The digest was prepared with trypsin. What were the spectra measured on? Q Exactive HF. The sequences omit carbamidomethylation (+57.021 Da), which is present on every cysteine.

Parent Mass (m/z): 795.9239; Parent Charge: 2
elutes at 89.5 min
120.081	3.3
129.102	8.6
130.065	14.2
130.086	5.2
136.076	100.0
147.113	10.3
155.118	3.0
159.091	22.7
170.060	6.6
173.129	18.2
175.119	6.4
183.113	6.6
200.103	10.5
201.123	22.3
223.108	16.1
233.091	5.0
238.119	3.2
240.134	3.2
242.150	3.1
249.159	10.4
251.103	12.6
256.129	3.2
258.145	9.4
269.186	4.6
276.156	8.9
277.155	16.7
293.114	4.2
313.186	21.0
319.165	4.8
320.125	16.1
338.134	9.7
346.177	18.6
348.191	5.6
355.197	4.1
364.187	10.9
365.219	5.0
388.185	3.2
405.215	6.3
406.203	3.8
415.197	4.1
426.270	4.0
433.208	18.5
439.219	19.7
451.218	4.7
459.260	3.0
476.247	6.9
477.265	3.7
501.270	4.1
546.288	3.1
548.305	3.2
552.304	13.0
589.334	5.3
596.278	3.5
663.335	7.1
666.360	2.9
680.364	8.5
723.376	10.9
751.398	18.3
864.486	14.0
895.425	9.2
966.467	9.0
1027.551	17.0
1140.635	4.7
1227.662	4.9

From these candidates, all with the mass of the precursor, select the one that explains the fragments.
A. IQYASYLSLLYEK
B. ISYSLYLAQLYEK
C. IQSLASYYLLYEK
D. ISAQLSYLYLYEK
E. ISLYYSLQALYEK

B, ISYSLYLAQLYEK.

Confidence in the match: 99%
Fragment matches:
y1 147.11
y2 276.16
y3 439.22
y4 552.30
y5 680.36
y6 751.40
y7 864.49
y8 1027.55
y9 1140.64
y10 1227.66
b2 201.12
b3 364.19
b4 451.22
y1-H2O 129.10
y1-NH3 130.09
y2-H2O 258.15
y5-NH3 663.34
b2-H2O 183.11
b3-H2O 346.18
b4-H2O 433.21
b5-H2O 546.29
a2 173.13
int AQ 200.10
int SY-CO 223.11
int SY-H2O 233.09
int QL 242.15
int LY-CO 249.16
int SY 251.10
int LY 277.16
int YE 293.11
int LAQ 313.19
int SYS-H2O 320.13
int SYS 338.13
int YLA 348.19
int QLY 405.22
int LAQL 426.27
imm(Y) 136.08